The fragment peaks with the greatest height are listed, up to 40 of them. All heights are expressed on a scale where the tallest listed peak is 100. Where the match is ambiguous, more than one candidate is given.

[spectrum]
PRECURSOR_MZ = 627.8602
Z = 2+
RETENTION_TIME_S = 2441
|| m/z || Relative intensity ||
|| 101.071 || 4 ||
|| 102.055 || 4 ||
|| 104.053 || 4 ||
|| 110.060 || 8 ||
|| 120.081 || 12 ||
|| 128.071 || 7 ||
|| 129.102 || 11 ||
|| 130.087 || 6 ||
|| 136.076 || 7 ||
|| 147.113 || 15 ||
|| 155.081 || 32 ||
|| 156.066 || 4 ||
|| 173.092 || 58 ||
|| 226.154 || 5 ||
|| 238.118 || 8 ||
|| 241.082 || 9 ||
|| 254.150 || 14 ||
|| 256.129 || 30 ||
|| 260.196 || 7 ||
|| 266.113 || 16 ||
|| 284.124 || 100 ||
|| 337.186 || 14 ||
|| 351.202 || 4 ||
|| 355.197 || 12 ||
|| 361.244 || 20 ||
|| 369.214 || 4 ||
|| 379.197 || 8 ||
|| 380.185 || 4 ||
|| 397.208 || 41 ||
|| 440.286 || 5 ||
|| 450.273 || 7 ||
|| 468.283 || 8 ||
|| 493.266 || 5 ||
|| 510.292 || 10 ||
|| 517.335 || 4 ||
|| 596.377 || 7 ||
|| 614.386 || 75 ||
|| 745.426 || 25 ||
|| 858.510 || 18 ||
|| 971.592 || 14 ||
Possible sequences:
#1 (+26.02)-EQLLMPGVTLK	85%
#2 none of these	15%
PTMs: an acetaldehyde adduct on the N-terminus
Error: +0.4 ppm
Bond coverage: 9 of 10
Organism: Drosophila melanogaster
Fragment assignments: y1 = 147.113; y2 = 260.196; y3 = 361.244; y5 = 517.335; y6 = 614.386; y7 = 745.426; y8 = 858.510; y9 = 971.592; b1 = 156.066; b2 = 284.124; b3 = 397.208; b4 = 510.292; y1-H2O = 129.102; y1-NH3 = 130.087; y6-H2O = 596.377; b2-H2O = 266.113; b3-H2O = 379.197; b3-NH3 = 380.185; b4-NH3 = 493.266; a1 = 128.071; a2 = 256.129; a3 = 369.214; internal PG = 155.081; internal PGV = 254.150; internal PGVT = 355.197; internal PGVTL = 468.283; imm Q = 101.071; imm E = 102.055; imm M = 104.053

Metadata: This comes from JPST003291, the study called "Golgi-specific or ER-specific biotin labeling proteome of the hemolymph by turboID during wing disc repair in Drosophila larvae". This sample is of Drosophila melanogaster origin. Larval hemolymph was collected; biotinylated proteins were captured on NeutrAvidin beads, trypsin-digested and desalted on SDB tips. Peptides ran on EASY-nLC 1200 with a C18 nano column and Q Exactive in data-dependent mode, with label-free quantification. Proteolysis: trypsin. Instrument: Q Exactive, HCD.